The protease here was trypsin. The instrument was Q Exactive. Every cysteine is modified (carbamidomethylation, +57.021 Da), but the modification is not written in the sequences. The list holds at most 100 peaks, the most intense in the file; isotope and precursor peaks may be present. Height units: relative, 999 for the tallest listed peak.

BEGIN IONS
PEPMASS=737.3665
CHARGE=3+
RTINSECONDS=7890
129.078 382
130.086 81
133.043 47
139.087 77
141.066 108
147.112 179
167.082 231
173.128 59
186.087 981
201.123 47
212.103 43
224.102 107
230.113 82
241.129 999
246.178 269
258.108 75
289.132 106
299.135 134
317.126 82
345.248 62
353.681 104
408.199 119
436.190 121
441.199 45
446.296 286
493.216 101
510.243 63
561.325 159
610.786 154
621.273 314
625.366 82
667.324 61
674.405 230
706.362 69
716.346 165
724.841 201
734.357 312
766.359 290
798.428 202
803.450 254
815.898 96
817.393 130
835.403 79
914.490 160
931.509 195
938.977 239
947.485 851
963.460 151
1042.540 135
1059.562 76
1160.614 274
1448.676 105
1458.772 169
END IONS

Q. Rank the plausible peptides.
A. GAGMP(+15.99)GQHGQITQQELDTVVK (confidence 0.85); else GAGMPGQH(+15.99)GQITQQELDTVVK (confidence 0.10)
The fragments leave the site open.

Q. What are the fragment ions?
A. {"147.112": "y1", "246.178": "y2", "345.248": "y3", "173.128": "y3²⁺", "446.296": "y4", "561.325": "y5", "674.405": "y6", "803.450": "y7", "931.509": "y8", "1059.562": "y9", "1160.614": "y10", "1458.772": "y13", "798.428": "y14²⁺", "947.485": "y17²⁺", "186.087": "b3", "317.126": "b4", "130.086": "y1-NH3", "914.490": "y8-NH3", "1042.540": "y9-NH3", "938.977": "y17-NH3²⁺", "289.132": "a4", "201.123": "internal-TV", "212.103": "internal-TQ-H2O", "230.113": "internal-TQ", "258.108": "internal-QE", "299.135": "internal-P(+15.99)GQ", "436.190": "internal-P(+15.99)GQH", "493.216": "internal-P(+15.99)GQHG", "621.273": "internal-P(+15.99)GQHGQ"}